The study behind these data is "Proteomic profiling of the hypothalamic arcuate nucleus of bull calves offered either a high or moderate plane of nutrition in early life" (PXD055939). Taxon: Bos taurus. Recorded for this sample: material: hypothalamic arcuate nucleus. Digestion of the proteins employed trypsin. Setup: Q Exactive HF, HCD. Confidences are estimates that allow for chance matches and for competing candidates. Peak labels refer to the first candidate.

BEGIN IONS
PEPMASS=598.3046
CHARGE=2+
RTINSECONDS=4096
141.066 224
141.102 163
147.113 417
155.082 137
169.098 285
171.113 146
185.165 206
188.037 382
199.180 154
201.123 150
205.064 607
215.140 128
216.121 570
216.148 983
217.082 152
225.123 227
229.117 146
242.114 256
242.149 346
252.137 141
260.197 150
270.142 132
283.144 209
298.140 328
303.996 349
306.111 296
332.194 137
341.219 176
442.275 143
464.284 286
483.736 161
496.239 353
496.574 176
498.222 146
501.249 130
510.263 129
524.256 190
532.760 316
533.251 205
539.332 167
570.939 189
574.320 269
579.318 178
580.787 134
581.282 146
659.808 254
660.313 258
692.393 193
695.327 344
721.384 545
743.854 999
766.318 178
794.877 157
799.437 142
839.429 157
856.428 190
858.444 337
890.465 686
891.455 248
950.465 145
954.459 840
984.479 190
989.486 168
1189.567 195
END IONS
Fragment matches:
mz,ion
147.113,y1
260.197,y2
464.284,y4
579.318,y5
692.393,y6
839.429,y7
954.459,y8
242.149,b2
890.465,y8-CH4SO
532.760,y9-H2O++
533.251,y9-NH3++
225.123,b2-NH3
Shortlist:
#1 LQDM[+15.9949]LDGFIK, probability 0.99
Modified residues: oxidation on M4
Calculated mass: 1194.5955 Da
Precursor mass error: -0.7 ppm
Share of listed intensity explained: 23%
Bonds covered: 7 of 9
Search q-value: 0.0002
Observed mass: 1194.595 Da
Residues whose order the peaks leave open: L1-Q2, G7-F8
Looks chimeric with: GM[+15.9949]TPAEAEMHFLENAK, charge 3, m/z 597.94; its peaks: b2 205.064, b3 306.111, y3 332.194, y5 574.320, y6 721.384, y7 858.444, y8 989.486, y10 1189.567